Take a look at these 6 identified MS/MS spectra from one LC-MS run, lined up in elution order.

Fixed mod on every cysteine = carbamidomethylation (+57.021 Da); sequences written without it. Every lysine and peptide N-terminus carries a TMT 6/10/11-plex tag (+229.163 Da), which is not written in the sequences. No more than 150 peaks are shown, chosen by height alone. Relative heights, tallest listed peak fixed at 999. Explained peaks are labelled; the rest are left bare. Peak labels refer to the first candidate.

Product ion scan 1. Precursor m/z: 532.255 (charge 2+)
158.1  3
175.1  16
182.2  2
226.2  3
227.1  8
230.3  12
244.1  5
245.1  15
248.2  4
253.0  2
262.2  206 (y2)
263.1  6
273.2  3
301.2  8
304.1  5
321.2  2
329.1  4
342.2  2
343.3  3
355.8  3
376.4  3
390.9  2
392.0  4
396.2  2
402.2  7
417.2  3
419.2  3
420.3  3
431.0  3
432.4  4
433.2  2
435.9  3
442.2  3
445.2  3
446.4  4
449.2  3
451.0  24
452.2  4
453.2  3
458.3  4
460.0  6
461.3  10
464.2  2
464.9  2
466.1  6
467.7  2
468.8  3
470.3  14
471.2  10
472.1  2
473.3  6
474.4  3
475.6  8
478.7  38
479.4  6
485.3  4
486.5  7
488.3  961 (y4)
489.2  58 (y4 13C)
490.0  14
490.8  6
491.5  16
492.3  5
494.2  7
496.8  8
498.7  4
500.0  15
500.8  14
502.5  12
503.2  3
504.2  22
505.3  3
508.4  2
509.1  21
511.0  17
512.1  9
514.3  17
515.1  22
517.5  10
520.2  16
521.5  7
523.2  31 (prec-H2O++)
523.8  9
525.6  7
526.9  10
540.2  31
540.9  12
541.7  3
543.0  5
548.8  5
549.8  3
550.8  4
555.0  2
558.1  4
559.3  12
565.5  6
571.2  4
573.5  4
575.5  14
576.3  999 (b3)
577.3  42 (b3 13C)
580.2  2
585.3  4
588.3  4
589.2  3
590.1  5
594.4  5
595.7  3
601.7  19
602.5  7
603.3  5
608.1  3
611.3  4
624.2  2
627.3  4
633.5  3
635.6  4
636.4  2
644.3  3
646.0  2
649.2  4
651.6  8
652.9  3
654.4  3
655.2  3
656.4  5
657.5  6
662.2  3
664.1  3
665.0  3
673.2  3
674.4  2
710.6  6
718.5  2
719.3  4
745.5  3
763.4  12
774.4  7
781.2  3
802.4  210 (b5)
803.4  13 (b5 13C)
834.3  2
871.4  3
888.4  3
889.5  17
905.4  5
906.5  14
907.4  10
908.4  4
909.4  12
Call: ACDPESR
Confidence in the match: confident
Also possible: -

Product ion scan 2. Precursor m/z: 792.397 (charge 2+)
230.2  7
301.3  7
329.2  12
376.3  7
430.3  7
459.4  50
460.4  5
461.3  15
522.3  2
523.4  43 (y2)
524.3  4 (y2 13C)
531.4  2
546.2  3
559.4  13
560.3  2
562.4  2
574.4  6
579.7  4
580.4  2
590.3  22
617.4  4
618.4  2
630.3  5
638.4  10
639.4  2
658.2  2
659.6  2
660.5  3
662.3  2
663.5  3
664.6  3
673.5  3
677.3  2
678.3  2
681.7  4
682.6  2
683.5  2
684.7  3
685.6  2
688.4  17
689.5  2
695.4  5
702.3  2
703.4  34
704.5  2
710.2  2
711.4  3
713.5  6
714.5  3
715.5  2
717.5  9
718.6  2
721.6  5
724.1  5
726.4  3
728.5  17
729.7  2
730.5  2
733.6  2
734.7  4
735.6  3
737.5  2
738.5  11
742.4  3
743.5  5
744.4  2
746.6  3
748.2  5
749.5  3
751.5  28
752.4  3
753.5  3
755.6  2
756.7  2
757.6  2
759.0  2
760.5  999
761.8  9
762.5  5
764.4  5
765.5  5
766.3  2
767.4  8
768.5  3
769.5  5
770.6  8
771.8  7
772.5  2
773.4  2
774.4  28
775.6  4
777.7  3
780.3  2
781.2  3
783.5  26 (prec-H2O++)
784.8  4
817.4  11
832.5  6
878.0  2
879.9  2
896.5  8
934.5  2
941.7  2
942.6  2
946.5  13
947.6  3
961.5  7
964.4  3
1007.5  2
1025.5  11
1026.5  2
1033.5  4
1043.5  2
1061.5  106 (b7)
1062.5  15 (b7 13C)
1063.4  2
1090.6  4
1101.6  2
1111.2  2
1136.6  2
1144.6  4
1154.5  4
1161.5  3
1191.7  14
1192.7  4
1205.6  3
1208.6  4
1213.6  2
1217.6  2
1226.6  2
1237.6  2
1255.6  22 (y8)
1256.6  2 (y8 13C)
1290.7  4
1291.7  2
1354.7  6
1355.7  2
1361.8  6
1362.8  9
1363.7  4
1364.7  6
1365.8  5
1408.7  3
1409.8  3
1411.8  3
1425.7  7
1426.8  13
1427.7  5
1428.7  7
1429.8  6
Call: VTEEEEDM[+15.9949]K
Confidence in the match: fairly confident
Also possible: -

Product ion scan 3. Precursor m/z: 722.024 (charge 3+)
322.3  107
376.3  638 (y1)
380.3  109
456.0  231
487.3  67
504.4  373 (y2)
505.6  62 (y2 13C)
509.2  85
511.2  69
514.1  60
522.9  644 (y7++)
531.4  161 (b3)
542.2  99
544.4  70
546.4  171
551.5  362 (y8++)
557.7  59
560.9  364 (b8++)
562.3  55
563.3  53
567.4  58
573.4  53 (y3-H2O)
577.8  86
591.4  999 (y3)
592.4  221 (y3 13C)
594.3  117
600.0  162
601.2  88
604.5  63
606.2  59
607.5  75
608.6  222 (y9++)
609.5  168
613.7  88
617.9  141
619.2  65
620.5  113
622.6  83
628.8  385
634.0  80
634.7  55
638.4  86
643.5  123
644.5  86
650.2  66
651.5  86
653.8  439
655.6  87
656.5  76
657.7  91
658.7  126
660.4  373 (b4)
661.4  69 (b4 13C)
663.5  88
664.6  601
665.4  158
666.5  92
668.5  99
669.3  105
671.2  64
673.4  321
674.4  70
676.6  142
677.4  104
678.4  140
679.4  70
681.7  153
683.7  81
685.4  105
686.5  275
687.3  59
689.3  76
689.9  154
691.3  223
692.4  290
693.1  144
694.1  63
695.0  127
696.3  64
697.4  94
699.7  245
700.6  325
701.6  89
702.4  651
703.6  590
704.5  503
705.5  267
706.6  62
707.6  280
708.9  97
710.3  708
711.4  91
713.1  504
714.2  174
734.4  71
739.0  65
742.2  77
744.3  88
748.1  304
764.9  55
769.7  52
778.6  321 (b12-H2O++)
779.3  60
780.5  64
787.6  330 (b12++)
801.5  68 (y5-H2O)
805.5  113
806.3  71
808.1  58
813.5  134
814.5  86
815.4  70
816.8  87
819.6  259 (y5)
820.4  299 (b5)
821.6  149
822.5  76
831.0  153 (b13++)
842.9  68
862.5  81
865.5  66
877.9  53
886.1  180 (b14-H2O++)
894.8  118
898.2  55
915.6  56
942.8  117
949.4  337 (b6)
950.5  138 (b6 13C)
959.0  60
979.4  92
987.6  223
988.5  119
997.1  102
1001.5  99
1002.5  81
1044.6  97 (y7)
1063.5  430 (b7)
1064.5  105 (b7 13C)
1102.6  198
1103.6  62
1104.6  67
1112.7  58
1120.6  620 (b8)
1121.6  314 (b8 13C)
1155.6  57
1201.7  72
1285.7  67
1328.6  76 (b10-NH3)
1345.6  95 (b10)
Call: SDVECENGPQVESQK
Confidence in the match: confident
Also possible: -

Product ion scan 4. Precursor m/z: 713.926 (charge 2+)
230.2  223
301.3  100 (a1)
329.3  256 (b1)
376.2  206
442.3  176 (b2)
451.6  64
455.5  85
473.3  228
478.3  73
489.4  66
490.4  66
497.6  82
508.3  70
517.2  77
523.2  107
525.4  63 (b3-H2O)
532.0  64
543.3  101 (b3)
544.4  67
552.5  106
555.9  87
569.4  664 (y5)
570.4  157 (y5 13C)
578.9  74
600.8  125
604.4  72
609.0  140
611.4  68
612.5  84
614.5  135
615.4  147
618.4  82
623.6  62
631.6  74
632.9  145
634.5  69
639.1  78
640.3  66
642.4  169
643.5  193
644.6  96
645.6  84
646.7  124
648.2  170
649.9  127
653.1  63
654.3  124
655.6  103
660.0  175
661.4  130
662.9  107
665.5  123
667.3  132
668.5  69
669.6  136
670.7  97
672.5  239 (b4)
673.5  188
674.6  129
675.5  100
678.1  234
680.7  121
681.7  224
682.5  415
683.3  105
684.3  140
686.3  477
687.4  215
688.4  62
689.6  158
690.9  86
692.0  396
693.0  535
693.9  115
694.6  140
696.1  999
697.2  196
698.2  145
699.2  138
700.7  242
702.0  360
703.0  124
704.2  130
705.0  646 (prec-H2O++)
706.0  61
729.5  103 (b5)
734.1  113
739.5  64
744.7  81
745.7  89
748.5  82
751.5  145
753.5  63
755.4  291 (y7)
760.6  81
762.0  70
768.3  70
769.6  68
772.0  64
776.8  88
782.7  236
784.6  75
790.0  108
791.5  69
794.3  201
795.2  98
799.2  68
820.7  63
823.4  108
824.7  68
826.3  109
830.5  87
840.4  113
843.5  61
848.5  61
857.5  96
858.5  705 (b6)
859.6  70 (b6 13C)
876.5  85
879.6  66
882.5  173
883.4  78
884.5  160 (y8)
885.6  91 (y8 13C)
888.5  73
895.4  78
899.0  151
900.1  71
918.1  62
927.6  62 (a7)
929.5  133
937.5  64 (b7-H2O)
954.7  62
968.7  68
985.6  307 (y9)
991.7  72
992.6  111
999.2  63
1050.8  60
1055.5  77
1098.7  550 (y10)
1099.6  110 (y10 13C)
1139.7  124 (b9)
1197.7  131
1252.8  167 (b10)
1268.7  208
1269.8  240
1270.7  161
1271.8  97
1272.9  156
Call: VLTEGEPLALR
Confidence in the match: confident
Also possible: -

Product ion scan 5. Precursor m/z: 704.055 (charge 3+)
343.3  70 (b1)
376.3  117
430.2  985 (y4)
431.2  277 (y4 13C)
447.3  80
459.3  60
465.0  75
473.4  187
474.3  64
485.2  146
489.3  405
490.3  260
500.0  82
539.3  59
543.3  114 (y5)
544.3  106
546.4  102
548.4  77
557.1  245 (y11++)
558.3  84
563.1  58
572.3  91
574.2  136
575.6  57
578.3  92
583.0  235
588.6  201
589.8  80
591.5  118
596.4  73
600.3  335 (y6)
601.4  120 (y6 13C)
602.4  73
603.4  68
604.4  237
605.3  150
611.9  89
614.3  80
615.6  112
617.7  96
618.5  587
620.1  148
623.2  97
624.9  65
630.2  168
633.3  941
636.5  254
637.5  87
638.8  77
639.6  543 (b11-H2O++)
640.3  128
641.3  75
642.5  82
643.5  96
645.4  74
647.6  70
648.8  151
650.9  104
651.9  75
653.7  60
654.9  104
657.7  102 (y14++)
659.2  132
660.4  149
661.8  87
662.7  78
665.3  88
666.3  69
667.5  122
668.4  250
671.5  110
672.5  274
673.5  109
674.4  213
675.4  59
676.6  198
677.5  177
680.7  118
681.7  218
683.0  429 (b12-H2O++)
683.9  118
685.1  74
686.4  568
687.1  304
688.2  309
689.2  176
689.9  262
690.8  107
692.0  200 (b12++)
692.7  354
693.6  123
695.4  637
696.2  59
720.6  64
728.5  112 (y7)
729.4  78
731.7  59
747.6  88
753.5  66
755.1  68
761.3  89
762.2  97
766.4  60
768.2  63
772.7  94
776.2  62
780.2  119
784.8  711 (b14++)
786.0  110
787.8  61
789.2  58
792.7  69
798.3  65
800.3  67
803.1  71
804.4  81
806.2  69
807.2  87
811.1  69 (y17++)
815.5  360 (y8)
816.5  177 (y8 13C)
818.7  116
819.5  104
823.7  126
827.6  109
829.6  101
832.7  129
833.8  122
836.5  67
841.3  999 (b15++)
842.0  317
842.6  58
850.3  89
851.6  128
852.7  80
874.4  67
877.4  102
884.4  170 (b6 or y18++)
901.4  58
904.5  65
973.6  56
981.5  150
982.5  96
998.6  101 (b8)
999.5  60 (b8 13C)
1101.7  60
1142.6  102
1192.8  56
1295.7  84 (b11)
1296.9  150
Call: IM[+15.9949]PLPSGGPSISQGLPASR
Confidence in the match: fairly confident
Also possible: -

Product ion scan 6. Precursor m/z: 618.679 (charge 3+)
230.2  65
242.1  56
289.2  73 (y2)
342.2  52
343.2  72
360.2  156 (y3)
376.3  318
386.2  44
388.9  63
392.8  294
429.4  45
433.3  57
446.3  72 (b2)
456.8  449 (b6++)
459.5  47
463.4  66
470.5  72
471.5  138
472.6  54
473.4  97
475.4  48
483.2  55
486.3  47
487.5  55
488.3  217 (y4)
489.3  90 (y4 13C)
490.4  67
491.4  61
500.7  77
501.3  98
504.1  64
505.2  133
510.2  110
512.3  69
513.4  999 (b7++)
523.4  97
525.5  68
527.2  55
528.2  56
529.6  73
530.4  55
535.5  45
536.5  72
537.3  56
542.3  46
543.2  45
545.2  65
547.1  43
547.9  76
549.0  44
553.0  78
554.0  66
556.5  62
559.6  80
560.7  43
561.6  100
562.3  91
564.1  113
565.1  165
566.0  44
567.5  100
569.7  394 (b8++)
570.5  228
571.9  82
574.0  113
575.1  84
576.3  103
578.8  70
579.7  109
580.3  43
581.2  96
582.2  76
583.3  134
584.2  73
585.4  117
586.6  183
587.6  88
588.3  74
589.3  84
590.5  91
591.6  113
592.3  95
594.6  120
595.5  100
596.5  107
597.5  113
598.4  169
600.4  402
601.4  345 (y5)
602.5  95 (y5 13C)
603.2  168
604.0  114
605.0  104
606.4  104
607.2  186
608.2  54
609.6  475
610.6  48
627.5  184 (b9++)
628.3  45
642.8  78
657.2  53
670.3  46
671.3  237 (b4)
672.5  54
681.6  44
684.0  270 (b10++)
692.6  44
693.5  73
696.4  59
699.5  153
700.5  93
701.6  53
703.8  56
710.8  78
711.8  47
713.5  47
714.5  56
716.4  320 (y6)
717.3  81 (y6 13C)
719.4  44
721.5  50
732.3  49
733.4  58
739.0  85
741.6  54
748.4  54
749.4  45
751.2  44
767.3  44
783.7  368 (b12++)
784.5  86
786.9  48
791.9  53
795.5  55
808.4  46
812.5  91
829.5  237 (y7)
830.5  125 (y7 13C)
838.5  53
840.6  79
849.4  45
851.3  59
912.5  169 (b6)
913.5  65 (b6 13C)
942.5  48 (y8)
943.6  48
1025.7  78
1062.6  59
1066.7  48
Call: DTPQLQLLDLQANR
Confidence in the match: confident
Also possible: -

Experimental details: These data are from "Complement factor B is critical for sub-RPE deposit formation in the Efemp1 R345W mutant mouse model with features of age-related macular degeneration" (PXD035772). The sample originates from Mus musculus. Digested with trypsin. The instrument in this experiment was Orbitrap Fusion Lumos; ions were fragmented by CID. Low-resolution MS/MS; allow 0.5 m/z on fragment masses.